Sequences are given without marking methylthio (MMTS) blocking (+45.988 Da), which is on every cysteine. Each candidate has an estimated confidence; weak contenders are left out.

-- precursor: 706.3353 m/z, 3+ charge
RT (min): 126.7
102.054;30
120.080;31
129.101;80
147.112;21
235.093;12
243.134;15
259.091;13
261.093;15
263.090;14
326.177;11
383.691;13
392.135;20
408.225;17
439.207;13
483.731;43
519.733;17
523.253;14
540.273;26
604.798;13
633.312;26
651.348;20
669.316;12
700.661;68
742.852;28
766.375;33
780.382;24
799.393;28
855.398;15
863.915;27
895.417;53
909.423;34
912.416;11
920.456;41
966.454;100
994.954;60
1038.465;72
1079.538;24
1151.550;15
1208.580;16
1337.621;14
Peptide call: KCLELFEEIAEDKDNFK (near certain)
Molecular formula: C93H145N21O31S2
Calculated monoisotopic mass: 2115.9857 Da
Precursor mass error: -0.8 ppm
Matched intensity: 99%
Backbone bonds with an ion: 16 of 16
Organism: Heligmosomoides polygyrus
Order not fixed by the main ion series: none
Peak labels:
102.054;30 [immonium E]
120.080;31 [immonium F]
129.101;80 [y1-H2O+]
147.112;21 [y1+]
235.093;12 [int(CL-CO)]
243.134;15 [int(LE)]
259.091;13 [int(EE)]
261.093;15 [n/a]
263.090;14 [int(CL)]
326.177;11 [y5++]
383.691;13 [y6++]
392.135;20 [int(CLE)]
408.225;17 [y3+]
439.207;13 [y7-H2O++]
483.731;43 [y8++]
519.733;17 [b8++]
523.253;14 [y4+]
540.273;26 [y9++]
604.798;13 [y10++]
633.312;26 [b5+]
651.348;20 [y5+]
669.316;12 [y11++]
700.661;68 [prec-NH3+++]
742.852;28 [y12++]
766.375;33 [y6+]
780.382;24 [b6+]
799.393;28 [y13++]
855.398;15 [b14++]
863.915;27 [y14++]
895.417;53 [y7+]
909.423;34 [b7+]
912.416;11 [b15++]
920.456;41 [y15++]
966.454;100 [y8+]
994.954;60 [y16++]
1038.465;72 [b8+]
1079.538;24 [y9+]
1151.550;15 [b9+]
1208.580;16 [y10+]
1337.621;14 [y11+]

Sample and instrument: The specimen is from Heligmosomoides polygyrus bakeri. Recorded for this sample: material: excretory-secretory products; time: L4 stage (6 days post infection). Protease used: trypsin. Spectra were acquired on LTQ Orbitrap Elite.